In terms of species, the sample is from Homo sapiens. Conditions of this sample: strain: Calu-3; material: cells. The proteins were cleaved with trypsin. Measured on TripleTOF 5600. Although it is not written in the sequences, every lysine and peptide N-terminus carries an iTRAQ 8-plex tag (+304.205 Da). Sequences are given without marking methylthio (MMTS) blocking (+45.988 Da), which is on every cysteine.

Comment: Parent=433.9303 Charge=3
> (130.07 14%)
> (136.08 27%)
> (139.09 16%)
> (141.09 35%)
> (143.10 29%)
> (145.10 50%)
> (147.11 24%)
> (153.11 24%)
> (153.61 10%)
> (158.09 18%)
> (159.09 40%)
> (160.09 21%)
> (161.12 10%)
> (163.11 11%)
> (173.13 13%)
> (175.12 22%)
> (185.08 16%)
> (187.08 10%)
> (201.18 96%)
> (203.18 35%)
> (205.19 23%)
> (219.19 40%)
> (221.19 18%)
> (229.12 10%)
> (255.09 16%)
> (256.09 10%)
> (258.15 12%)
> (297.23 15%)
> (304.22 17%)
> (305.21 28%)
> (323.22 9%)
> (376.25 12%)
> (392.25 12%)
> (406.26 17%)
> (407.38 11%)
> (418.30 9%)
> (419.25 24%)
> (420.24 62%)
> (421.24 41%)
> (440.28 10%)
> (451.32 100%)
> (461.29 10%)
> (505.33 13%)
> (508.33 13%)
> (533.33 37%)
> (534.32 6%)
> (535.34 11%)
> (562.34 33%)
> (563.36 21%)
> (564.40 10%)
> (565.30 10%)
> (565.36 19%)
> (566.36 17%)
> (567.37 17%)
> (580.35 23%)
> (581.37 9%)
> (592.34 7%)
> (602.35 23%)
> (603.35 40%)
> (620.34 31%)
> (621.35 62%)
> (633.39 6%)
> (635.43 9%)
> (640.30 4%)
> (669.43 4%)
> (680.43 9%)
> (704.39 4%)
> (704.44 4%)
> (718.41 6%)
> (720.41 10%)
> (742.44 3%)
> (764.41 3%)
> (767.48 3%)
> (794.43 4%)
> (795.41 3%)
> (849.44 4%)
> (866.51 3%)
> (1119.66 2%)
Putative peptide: ISGASEK 90%
Chemical formula: C42[13C]14H98N14[15N]2O18
Theoretical neutral mass: 1298.7655 Da
Backbone bonds with an ion: 6 of 6
Explained peaks: y1 = 451.32 | y2 = 580.35 | b1 = 418.30 | b2 = 505.33 | b3 = 562.34 | b4 = 633.39 | b5 = 720.41 | b6 = 849.44 | tag ion = 305.21